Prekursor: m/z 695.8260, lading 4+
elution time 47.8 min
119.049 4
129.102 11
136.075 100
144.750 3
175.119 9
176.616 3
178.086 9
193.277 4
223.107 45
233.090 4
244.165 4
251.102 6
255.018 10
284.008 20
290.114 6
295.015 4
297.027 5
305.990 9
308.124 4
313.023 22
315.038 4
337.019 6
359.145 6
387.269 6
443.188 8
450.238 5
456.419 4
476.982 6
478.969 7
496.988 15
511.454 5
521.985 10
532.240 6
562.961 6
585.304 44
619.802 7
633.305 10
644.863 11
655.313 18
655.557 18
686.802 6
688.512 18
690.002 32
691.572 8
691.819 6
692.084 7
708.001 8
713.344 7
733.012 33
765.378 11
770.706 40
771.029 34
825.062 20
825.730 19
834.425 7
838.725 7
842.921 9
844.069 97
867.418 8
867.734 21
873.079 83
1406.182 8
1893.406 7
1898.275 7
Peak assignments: Y immonium = 136.08; y20+++ = 844.07; y21+++ = 873.08; a2 = 223.11; y9++ = 585.30; y18+++ = 770.71; y17+++ = 733.01; y16+++ = 690.00; y19+++ = 825.06; y20++++ = 633.31; y1 = 175.12; prec-NH3++++ = 691.57; y13-NH3++ = 834.43; b2 = 251.10; prec-NH3++++ isotope = 691.82; b3-H2O = 290.11; b3 = 308.12; b2-H2O = 233.09
Hits:
#1 YSGYLEHMDRPFDSN(+0.98)YFRKTPR, 0.90
Modified residues: deamidation on N15
Calculated monoisotopic mass: 2779.2813 Da
Error: -2.3 ppm
Protein: Inactive peptidyl-prolyl cis-trans isomerase FKBP6 (FKBP6, O75344)
Protein's organism: Homo sapiens
Precursor neutral mass: 2779.275 Da
Residues whose order the peaks leave open: H7-D13, S14-P21

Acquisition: Derived from Homo sapiens. The digest was prepared with trypsin. Spectra were acquired by HCD fragmentation.